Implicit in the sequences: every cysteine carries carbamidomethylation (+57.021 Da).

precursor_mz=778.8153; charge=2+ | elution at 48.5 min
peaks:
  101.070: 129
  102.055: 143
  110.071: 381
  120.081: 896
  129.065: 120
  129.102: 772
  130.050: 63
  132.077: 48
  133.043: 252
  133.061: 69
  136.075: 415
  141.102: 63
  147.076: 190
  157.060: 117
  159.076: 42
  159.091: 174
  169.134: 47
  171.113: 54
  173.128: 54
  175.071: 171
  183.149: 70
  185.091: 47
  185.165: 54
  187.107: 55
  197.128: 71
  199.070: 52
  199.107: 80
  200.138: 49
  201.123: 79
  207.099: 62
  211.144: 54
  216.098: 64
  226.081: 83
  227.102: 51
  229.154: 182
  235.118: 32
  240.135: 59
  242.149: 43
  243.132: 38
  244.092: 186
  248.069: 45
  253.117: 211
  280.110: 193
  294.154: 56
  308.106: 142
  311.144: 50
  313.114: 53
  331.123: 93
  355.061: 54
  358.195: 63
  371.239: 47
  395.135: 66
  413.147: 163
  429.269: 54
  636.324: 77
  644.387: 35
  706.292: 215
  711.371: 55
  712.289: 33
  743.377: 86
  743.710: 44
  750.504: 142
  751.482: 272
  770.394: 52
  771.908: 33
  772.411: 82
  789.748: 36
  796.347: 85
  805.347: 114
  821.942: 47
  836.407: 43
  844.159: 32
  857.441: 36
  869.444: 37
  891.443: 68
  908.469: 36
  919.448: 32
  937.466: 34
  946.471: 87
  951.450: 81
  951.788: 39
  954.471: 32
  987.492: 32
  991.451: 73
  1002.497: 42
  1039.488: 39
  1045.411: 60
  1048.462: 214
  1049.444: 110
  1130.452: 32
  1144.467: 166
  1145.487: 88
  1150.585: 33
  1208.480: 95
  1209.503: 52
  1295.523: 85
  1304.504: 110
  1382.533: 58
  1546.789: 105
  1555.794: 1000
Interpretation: SSSSCGWVHGVCFS
Confidence: 99%
Formula: C65H93N19O22S2; Calculated mass: 1555.6184 Da; Precursor mass error: -1.5 ppm; Bonds covered: 9 of 13; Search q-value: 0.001; Neutral mass: 1555.616 Da; Stretches of unproven order: W7-V8, H9-G10, F13-S14
Peak annotations:
253.12 y2
413.15 y3
706.29 y6
991.45 y8
1048.46 y9
1208.48 y10
1295.52 y11
175.07 b2
1045.41 b10
1144.47 b11
1304.50 b12
395.14 y3-H2O
157.06 b2-H2O
244.09 b3-H2O
331.12 b4-H2O
147.08 a2
294.15 int(VHG)
110.07 imm(H)
120.08 imm(F)
133.04 imm(C(cam))
159.09 imm(W)

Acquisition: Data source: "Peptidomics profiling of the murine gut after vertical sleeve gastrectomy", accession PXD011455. The sample comes from Mus musculus. Was there a digestion step? No, the peptides were measured without protease treatment. The instrument in this experiment was Q Exactive.